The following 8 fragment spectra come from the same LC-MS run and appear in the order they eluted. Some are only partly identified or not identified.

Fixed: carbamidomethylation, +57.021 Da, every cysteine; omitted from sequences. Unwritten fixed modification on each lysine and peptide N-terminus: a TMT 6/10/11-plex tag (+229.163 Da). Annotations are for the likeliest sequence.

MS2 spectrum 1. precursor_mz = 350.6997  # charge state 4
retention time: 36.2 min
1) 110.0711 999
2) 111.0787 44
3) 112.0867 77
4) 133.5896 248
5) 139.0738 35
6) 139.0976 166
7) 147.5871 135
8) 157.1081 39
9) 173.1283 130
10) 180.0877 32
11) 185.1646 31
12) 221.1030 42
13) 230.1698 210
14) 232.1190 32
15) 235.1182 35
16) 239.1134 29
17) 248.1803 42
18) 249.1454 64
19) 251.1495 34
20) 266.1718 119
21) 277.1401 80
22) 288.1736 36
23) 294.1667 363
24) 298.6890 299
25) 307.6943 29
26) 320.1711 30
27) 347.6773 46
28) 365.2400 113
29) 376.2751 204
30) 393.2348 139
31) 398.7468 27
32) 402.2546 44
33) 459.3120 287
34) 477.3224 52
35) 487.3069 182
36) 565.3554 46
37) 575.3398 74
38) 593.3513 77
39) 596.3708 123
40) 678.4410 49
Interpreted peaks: {"110.07": "imm. H", "298.69": "y3-H3PO4(2+)", "459.31": "y2-H3PO4", "230.17": "cleaved tag", "376.28": "y1", "596.37": "y3-H3PO4", "593.35": "b3", "575.34": "b3-H2O", "565.36": "a3", "347.68": "y3(2+)", "251.15": "internal LH", "232.12": "y3(3+)", "398.75": "y5-H3PO4(2+)"}
Match: IYSLHT(ph)K
ID confidence: 0.95
Not ruled out: none close
Elemental formula: C56[13C]8H105N12[15N]2O18P
Protein match: Protection of telomeres protein 1 (POT1, Q9NUX5)
Neutral mass: 1398.770 Da

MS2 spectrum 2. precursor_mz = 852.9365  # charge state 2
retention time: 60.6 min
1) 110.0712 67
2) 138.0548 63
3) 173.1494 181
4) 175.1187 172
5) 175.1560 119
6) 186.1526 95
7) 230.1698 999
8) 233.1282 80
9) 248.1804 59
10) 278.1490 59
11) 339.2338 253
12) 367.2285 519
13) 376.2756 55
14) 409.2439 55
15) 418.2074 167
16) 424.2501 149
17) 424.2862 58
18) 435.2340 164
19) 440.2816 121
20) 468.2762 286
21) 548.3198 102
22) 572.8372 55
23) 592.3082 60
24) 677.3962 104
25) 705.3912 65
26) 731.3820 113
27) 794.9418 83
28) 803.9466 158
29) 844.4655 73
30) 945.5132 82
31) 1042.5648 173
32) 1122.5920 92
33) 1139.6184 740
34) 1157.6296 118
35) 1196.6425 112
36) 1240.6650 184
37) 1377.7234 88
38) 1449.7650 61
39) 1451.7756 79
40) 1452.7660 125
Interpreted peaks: {"230.17": "cleaved tag", "1139.62": "y11-H3PO4", "367.23": "b1", "468.28": "b2", "339.23": "a1", "1240.67": "y12-H3PO4", "1042.56": "y10-H3PO4", "175.12": "y1", "418.21": "y3-NH3", "435.23": "y3", "803.95": "prec-H3PO4(2+)", "440.28": "a2", "731.38": "y7-H3PO4", "548.32": "y4", "945.51": "y9-H3PO4", "844.47": "y8-H3PO4", "110.07": "imm. H", "409.24": "internal PPTI"}
Match: HTPPTIGGS(ph)LPYR
ID confidence: 0.98
Not ruled out: none close
Elemental formula: C71[13C]4H119N19[15N]O23P
Protein match: Abl interactor 2 (ABI2, Q9NYB9)
Neutral mass: 1703.858 Da

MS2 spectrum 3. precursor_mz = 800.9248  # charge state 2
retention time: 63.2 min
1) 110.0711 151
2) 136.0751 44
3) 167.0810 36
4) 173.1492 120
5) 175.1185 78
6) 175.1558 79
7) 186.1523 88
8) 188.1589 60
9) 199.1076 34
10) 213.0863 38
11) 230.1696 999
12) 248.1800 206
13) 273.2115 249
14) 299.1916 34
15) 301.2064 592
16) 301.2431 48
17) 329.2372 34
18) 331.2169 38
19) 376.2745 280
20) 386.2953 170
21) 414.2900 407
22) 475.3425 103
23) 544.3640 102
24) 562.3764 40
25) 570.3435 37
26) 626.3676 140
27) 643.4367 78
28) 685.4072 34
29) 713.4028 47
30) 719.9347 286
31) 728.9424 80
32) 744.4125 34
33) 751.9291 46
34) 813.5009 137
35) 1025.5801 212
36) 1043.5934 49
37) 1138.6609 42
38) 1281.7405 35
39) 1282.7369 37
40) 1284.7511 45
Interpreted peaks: {"230.17": "cleaved tag", "301.21": "b1", "414.29": "b2", "376.27": "y1", "273.21": "a1", "386.30": "a2", "626.37": "b4", "475.34": "y2", "544.36": "y3-H3PO4", "643.44": "y4-H3PO4", "713.40": "b5", "751.93": "prec-H3PO4(2+)", "213.09": "internal PD", "685.41": "a5"}
Match: ALPDSM(ox)VS(ph)VK
ID confidence: 0.98
Not ruled out: none close
Elemental formula: C61[13C]8H120N13[15N]2O23PS
Protein match: Next to BRCA1 gene 1 protein (NBR1, Q14596)
Neutral mass: 1599.835 Da

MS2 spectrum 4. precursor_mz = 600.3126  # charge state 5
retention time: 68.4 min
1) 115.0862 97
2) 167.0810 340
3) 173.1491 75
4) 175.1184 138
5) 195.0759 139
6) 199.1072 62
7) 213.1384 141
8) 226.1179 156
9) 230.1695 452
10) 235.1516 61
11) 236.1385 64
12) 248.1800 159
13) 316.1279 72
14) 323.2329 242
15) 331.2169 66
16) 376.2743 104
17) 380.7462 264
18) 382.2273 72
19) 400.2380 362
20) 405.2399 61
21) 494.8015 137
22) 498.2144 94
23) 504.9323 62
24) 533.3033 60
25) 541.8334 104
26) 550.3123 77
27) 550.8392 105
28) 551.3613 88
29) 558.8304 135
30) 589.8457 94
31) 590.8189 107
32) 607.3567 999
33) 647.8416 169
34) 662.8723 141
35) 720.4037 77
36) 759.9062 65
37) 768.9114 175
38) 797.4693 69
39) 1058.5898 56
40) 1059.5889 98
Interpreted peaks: {"607.36": "y8(2+)", "230.17": "cleaved tag", "400.24": "b2-H3PO4", "380.75": "y4(2+)", "323.23": "y3(2+)", "647.84": "b7(2+)", "226.12": "internal PQ", "662.87": "y9-H2O(2+)", "175.12": "y1", "494.80": "y6(2+)", "558.83": "y7(2+)", "590.82": "b6(2+)", "541.83": "b6-H3PO4(2+)", "498.21": "b2", "550.31": "y7-NH3(2+)", "720.40": "y10(2+)", "797.47": "internal PLKDN", "331.22": "b1", "405.24": "y8(3+)", "533.30": "b5(2+)"}
Match: TS(ph)PLKDNPS(ph)PEPQLDDIKR
ID confidence: 0.98
Not ruled out: none close
Elemental formula: C116[13C]12H214N29[15N]3O45P2
Protein match: ELL-associated factor 1 (EAF1, Q96JC9)
Neutral mass: 2996.527 Da

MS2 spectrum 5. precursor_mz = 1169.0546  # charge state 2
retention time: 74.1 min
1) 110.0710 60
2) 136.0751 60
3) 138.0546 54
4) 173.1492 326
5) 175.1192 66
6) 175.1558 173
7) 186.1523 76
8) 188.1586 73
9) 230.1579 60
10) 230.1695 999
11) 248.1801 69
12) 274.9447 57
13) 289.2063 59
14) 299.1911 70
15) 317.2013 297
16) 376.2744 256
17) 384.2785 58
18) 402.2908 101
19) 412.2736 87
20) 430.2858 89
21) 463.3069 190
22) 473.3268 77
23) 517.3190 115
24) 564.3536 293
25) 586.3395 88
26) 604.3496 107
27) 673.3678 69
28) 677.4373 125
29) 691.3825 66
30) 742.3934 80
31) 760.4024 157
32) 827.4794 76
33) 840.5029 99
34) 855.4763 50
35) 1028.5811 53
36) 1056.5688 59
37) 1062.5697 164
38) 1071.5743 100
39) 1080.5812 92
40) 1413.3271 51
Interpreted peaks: {"230.17": "cleaved tag", "317.20": "b1", "564.35": "y3", "376.27": "y1", "463.31": "y2", "760.40": "b6-H3PO4", "677.44": "y4", "517.32": "b3", "604.35": "b4", "402.29": "a2", "840.50": "y5", "430.29": "b2", "586.34": "b4-H2O", "412.27": "b2-H2O", "673.37": "b5-H2O", "691.38": "b5", "136.08": "imm. Y", "289.21": "a1", "1028.58": "y7"}
Match: SLSSSS(ph)IGS(ph)NSTYLTSK
ID confidence: 0.80
Not ruled out: SLSSSS(ph)IGSNS(ph)TYLTSK, 0.05; something unlisted, 0.15
Protein match: Adhesion G-protein coupled receptor G6 (ADGRG6, Q86SQ4)
Neutral mass: 2336.095 Da

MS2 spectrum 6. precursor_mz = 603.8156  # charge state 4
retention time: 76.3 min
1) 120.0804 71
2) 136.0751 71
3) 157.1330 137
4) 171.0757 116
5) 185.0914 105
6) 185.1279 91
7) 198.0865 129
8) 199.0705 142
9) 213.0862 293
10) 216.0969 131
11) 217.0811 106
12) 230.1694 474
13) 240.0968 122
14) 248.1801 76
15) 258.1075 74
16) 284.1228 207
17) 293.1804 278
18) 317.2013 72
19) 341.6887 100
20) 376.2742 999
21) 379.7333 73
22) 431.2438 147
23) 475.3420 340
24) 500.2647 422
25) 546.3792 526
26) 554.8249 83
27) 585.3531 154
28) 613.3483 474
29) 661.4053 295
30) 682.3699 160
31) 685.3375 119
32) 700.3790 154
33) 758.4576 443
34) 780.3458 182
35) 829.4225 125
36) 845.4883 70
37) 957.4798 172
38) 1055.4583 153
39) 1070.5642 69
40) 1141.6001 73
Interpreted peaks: {"376.27": "y1", "546.38": "y3", "230.17": "cleaved tag", "613.35": "b4-H3PO4", "758.46": "y5", "500.26": "b3-H3PO4", "475.34": "y2", "661.41": "y4", "213.09": "internal PD", "284.12": "internal PDA", "780.35": "b5-H2O", "957.48": "b7-H3PO4", "700.38": "b5-H3PO4", "1055.46": "b7", "431.24": "b2", "199.07": "internal SE-H2O", "157.13": "internal LA-CO", "216.10": "internal NT", "198.09": "internal NT-H2O", "829.42": "b6-H3PO4", "240.10": "internal EQ-H2O", "217.08": "internal SE", "185.09": "internal SP", "185.13": "internal LA", "258.11": "internal EQ", "379.73": "y5(2+)", "1141.60": "b9-H3PO4", "317.20": "b1", "845.49": "y6", "1070.56": "b8-H3PO4"}
Match: SNS(ph)LSEQLAINTSPDAVK
ID confidence: 0.98
Not ruled out: none close
Elemental formula: C94[13C]8H173N24[15N]2O38P
Protein match: FK506-binding protein 15 (FKBP15, Q5T1M5)
Neutral mass: 2411.233 Da

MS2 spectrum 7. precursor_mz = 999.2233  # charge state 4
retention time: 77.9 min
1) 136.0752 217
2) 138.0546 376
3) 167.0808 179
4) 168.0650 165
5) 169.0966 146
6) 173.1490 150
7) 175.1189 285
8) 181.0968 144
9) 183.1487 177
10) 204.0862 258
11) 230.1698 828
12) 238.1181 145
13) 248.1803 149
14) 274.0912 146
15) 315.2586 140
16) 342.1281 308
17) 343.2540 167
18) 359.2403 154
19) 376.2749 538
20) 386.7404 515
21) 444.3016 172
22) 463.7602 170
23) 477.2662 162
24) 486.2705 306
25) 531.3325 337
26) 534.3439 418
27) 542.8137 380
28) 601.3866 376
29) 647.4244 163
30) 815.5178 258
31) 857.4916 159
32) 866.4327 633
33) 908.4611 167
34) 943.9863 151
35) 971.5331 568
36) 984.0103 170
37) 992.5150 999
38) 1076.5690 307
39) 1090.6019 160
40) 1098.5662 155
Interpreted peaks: {"992.52": "y17(2+)", "230.17": "cleaved tag", "866.43": "y7", "971.53": "b8-H3PO4", "531.33": "b3", "1076.57": "y9", "175.12": "y1", "136.08": "imm. Y", "444.30": "b2", "984.01": "y17-NH3(2+)", "343.25": "b1", "857.49": "b7-H3PO4", "943.99": "y16(2+)", "315.26": "a1"}
Match: ITSVS(ph)TGNLCTEEQT(ph)PPPRPEAYPIPTQTYTR
ID confidence: 0.55
Not ruled out: ITSVS(ph)TGNLCT(ph)EEQTPPPRPEAYPIPTQTYTR, 0.10; ITSVST(ph)GNLCTEEQT(ph)PPPRPEAYPIPTQTYTR, 0.10; something unlisted, 0.25
Neutral mass: 3992.864 Da

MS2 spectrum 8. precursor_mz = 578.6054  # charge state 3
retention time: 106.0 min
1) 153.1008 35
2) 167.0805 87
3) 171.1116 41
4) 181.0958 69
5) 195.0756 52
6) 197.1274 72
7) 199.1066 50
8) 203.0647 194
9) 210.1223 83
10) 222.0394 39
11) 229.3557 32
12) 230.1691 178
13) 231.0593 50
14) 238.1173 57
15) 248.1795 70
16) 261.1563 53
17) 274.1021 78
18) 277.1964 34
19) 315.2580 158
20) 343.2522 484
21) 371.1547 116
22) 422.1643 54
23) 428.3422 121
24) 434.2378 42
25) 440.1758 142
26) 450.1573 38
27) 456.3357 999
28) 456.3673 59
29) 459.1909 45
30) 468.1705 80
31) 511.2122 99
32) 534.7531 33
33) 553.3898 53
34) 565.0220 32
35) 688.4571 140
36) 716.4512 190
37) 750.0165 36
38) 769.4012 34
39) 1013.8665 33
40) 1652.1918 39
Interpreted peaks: {"456.34": "b2", "343.25": "b1", "203.06": "y2-H3PO4", "716.45": "b4", "230.17": "cleaved tag", "315.26": "a1", "688.46": "a4", "428.34": "a2", "371.15": "y4-H3PO4", "274.10": "y3-H3PO4", "181.10": "internal PT-H2O", "553.39": "b3", "199.11": "internal PT", "171.11": "internal PT-CO"}
Match: LLPYPTLAS(ph)PAS(ph)D
ID confidence: 0.70
Not ruled out: LLPYPT(ph)LASPAS(ph)D, 0.15; LLPYPT(ph)LAS(ph)PASD, 0.10
Protein match: TCF3 fusion partner (TFPT, P0C1Z6)
Neutral mass: 1732.794 Da

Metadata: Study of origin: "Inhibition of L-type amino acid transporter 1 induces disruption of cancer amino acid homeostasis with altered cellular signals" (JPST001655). Sample from Homo sapiens. Phosphoproteomics of three human biliary tract cancer cell lines treated briefly with the LAT1 inhibitor JPH203 versus untreated controls. Cells were treated for 15 or 30 minutes to find immediate phosphorylation signaling changes. Sample conditions: material: biliary tract cancer cells; strain: KKU-100; time: 15 min; extract: Fe(III)-IMAC phosphopeptide enrichment. Peptides were generated by digestion with trypsin. The instrument in this experiment was Q Exactive.